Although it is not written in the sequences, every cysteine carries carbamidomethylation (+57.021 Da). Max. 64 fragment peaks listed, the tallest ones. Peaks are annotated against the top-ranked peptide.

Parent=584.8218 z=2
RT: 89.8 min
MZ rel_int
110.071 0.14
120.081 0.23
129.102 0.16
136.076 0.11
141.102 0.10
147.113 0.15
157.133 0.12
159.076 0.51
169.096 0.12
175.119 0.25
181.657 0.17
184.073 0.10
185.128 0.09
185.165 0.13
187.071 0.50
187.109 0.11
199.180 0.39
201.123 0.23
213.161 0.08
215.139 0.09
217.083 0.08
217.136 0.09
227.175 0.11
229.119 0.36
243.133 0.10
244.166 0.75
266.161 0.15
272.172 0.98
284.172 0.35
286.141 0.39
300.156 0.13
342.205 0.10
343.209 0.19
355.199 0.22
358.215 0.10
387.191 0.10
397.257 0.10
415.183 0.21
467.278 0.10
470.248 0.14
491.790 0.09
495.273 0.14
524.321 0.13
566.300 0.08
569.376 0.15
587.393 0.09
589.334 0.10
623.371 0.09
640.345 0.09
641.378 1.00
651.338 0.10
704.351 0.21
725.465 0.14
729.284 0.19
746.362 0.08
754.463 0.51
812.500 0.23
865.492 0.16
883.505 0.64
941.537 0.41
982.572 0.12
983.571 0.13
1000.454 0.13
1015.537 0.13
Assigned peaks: y1+ (147.11), y2+ (284.17), y3+ (397.26), y5+ (641.38), y6+ (754.46), y7+ (883.51), y8+ (982.57), y8++ (491.79), b2+ (187.07), b3+ (286.14), b4+ (415.18), y1-H2O+ (129.10), y2-H2O+ (266.16), y7-H2O+ (865.49), a2+ (159.08), a4+ (387.19), internal AVE (300.16), internal VEL (342.21), internal LPF (358.22), internal PFLH (495.27), H immonium (110.07), F immonium (120.08), y8+ 13C (983.57)
Top candidate: DAVELPFLHK 0.99
Modified residues: none
Error: +0.2 ppm
Explained intensity: 45%
Cleavages seen: 7 of 9
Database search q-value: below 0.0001
Organism: Mycobacterium tuberculosis

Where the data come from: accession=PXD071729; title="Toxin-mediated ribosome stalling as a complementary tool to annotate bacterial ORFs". Derived from Mycobacterium tuberculosis H37Rv. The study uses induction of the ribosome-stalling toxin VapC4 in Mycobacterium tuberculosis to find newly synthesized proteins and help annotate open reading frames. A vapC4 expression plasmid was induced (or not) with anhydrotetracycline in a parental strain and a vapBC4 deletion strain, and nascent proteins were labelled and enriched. Proteins were digested with trypsin. Acquisition was done on Orbitrap Eclipse.